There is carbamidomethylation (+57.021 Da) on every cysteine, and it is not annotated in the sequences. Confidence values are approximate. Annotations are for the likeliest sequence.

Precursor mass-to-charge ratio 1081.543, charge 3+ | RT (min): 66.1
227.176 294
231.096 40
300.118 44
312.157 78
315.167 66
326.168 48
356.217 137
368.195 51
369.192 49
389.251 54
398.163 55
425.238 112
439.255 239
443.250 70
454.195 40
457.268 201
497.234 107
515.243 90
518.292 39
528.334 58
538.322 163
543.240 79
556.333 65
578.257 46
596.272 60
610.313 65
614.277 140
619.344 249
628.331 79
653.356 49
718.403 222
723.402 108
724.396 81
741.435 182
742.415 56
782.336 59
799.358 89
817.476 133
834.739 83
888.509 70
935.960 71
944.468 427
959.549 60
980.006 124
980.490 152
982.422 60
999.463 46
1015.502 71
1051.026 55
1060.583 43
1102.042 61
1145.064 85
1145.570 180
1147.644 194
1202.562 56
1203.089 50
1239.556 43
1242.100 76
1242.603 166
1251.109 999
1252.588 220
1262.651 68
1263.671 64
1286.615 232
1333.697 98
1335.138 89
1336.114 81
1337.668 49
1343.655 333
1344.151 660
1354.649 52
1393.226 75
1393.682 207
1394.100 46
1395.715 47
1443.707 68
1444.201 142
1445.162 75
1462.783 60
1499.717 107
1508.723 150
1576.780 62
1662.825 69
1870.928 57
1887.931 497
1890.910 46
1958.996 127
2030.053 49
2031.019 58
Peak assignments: 389.251: y3 +NKK | 518.292: y4 +E | 619.344: y5 +T | 718.403: y6 +V | 817.476: y7 +V | 888.509: y8 +A | 959.549: y9 +A | 1060.583: y10 +T | 1147.644: y11 +S | 1262.651: y12 +D | 1333.697: y13 +A | 1662.825: y16 +SNQ | 1887.931: y18 +PQ | 944.468: y18(2+) | 1958.996: y19 +A | 980.006: y19(2+) | 2030.053: y20 +A | 1015.502: y20(2+) | 1051.026: y21(2+) +A | 1145.064: y23(2+) +ST | 1202.562: y24(2+) +D | 1251.109: y25(2+) +P | 1286.615: y26(2+) +A | 1344.151: y27(2+) +D | 1393.682: y28(2+) +V | 1444.201: y29(2+) +T | 1508.723: y30(2+) +E | 227.176: b2 +LI | 356.217: b3 +E | 457.268: b4 +T | 556.333: b5 +V | 1870.928: y18-NH3 | 935.960: y18-NH3(2+) | 1242.100: y25-H2O(2+) | 1242.603: y25-NH3(2+) | 1335.138: y27-H2O(2+) | 1499.717: y30-H2O(2+) | 439.255: b4-H2O | 538.322: b5-H2O | 653.356: b6-H2O | 724.396: b7-H2O | 1337.668: b14-H2O | 528.334: a5 | 231.096: int. ET | 300.118: int. PDS | 315.167: int. TAAA | 368.195: int. AAPQ | 443.250: int. IETV | 543.240: int. PDSTAA | 1145.570: y23(2+) iso1
Best match: LIETVDAPDSTAAAPQSNQADSTAAVVTENKK, toss-up or LIETVNAPDSTAAAPQSNQADSTAAVVTENKK at M+1, long shot
Different peptides fit this precursor.

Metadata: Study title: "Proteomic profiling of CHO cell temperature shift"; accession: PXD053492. The specimen is from Cricetulus griseus. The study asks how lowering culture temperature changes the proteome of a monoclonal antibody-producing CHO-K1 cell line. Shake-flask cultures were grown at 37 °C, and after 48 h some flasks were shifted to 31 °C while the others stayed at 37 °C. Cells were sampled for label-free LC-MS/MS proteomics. Recorded for this sample: strain: CHO-K1 (monoclonal antibody producing); material: cells; medium: SFM-II; treatment: 37 °C (no shift). The digesting enzyme was trypsin. Instrument: Orbitrap Eclipse; fragmentation: HCD.